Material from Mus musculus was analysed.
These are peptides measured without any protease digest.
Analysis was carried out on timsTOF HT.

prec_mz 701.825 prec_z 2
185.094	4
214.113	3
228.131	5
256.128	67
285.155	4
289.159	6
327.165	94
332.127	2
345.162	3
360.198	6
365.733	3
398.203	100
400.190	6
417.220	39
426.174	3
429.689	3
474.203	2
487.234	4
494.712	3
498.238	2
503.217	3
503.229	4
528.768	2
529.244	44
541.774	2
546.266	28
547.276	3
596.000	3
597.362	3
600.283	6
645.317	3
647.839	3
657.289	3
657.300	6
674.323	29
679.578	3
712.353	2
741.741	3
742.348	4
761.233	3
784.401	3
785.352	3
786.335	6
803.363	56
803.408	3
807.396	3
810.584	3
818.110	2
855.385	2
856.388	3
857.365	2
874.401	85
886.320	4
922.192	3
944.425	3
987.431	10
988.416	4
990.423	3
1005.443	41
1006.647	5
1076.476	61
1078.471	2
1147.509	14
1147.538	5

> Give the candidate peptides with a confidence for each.
(ac)-AAAAAMAEQEGARN
Confidence in the match: confident, 99%

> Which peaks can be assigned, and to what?
- 185.094: b2
- 228.131: a3
- 256.128: b3
- 285.155: int. AAAA
- 289.159: y2
- 327.165: b4
- 332.127: int. MAE
- 345.162: int. AAAM
- 360.198: y3
- 398.203: b5
- 400.190: y4-NH3
- 417.220: y4
- 494.712: y9-NH3 2+
- 503.229: y9 2+
- 529.244: b6
- 546.266: y5
- 600.283: b7
- 657.300: y6-NH3
- 674.323: y6
- 785.352: y7-H2O
- 786.335: y7-NH3
- 803.363: y7
- 856.388: y8-H2O
- 857.365: y8-NH3
- 874.401: y8
- 987.431: y9-H2O
- 988.416: y9-NH3
- 1005.443: y9
- 1076.476: y10
- 1147.509: y11

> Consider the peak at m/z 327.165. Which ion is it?
m/z 327.165 is labelled b4, which refers to the first 4 residues (AAAA), charge 1+.

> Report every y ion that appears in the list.
y2, y3, y4, y5, y6, y7, y8, y9, y10 and y11.

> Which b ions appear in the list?
b2, b3, b4, b5, b6 and b7.

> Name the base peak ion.
You are looking at b5 at m/z 398.203, which corresponds to the first 5 residues (AAAAA), charge 1+.